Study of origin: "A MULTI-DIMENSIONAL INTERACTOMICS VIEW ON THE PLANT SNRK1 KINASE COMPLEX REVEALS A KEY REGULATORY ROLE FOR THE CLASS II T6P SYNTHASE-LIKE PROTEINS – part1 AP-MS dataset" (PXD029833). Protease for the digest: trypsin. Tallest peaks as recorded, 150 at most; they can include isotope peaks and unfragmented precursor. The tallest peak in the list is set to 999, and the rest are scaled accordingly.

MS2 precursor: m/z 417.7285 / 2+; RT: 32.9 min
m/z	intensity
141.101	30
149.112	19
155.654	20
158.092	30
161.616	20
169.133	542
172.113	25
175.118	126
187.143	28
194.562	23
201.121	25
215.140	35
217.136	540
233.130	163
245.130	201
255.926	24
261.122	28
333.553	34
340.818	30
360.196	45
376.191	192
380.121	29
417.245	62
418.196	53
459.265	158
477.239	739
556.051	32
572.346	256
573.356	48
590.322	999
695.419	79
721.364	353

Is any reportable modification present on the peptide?
No reportable modification.

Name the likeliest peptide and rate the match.
* IMITGSGR [99%]

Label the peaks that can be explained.
y6 590.322, y5 477.239, a2 217.136, y7 721.364, b2 245.130, y4 376.191, b4 459.265, y1 175.118, IT internal 215.140, y1-NH3 158.092, IT-CO internal 187.143

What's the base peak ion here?
That peak, m/z 590.322, is y6: the last 6 residues (ITGSGR), charge 1+.

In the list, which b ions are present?
b2 and b4.

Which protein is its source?
Protein RRC1 (RRC1, Q9C5J3), residues 394 to 401 (other genes whose proteins hold it: 1).

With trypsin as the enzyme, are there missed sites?
It has none.